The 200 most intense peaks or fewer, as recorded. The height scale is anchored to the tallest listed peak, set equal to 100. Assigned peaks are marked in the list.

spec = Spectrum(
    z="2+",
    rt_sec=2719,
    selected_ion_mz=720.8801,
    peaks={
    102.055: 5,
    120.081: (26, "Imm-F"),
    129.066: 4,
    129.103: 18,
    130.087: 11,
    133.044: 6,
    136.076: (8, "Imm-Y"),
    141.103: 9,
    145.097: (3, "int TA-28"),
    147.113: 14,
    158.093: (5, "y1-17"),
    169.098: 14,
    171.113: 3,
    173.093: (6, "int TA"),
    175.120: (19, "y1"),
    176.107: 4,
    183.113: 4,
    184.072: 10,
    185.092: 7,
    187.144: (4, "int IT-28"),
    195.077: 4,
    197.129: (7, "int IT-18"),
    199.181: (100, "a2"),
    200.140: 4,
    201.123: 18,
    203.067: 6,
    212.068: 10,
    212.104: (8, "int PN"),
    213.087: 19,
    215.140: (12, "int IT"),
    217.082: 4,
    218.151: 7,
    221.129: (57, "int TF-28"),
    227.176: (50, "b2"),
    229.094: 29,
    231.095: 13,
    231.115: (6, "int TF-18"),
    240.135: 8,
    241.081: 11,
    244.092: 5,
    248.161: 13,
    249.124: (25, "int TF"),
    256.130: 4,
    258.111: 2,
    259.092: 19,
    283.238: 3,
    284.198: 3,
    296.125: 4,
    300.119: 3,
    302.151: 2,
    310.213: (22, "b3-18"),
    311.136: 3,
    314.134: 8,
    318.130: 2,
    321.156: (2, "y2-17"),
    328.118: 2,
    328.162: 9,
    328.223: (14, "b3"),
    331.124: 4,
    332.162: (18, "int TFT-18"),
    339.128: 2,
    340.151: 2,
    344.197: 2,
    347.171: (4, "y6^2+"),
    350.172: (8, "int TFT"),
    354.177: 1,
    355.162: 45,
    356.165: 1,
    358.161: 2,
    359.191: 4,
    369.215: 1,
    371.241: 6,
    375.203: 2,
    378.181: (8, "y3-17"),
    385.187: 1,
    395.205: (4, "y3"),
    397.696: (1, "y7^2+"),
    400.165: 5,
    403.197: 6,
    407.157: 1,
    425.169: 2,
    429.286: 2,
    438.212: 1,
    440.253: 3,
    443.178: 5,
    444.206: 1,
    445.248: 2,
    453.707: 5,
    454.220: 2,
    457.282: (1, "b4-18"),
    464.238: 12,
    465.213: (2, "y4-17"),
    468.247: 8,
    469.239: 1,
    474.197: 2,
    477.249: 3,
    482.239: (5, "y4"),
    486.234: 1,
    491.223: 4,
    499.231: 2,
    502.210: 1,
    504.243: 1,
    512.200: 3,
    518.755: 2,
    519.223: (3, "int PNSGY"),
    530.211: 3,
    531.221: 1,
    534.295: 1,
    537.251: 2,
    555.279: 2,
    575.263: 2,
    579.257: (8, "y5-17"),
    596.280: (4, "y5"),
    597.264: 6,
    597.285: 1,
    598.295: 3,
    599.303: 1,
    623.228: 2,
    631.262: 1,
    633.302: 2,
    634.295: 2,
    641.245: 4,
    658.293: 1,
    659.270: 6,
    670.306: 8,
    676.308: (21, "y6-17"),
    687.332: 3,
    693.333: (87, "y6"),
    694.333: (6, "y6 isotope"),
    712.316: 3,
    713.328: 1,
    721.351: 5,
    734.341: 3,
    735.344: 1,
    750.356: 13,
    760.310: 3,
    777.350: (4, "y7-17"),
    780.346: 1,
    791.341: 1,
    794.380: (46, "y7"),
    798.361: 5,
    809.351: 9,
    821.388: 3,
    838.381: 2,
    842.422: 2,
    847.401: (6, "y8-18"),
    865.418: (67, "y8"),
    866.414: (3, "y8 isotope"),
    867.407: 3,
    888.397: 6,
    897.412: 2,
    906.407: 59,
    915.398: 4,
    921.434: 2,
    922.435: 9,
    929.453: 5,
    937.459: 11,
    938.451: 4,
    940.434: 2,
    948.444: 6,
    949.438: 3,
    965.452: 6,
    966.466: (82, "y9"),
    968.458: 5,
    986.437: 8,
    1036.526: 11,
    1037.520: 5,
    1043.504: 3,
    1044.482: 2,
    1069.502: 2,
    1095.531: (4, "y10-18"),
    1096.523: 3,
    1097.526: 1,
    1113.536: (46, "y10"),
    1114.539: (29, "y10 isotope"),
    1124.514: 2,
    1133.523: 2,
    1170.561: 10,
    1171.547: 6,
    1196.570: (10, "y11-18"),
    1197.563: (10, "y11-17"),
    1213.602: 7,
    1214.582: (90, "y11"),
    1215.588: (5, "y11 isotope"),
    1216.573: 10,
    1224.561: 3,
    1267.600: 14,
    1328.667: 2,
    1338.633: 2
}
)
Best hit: IITFTATPNSGYR (almost certain, 99%)
PTMs: none
Intensity explained: 55%
Cleavages seen: 10 of 12
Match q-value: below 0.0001
From protein: BIG2 domain-containing protein (HMPREF9195_01118, A0AA87TEW6)
Location: 339-351
Neutral mass: 1439.746 Da
Likely also present: EEVPAADLSDQVPDTESETK (3+, m/z 720.67): 147.113 y1; 248.161 y2; 259.092 b2; 358.161 b3; 464.238 y4; 597.285 b6; 712.316 b7; 809.351 y7; 906.407 y8

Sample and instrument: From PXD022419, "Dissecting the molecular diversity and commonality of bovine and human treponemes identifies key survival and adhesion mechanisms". Sample details: material: cell pellet. Digested with trypsin. MS used: Q Exactive.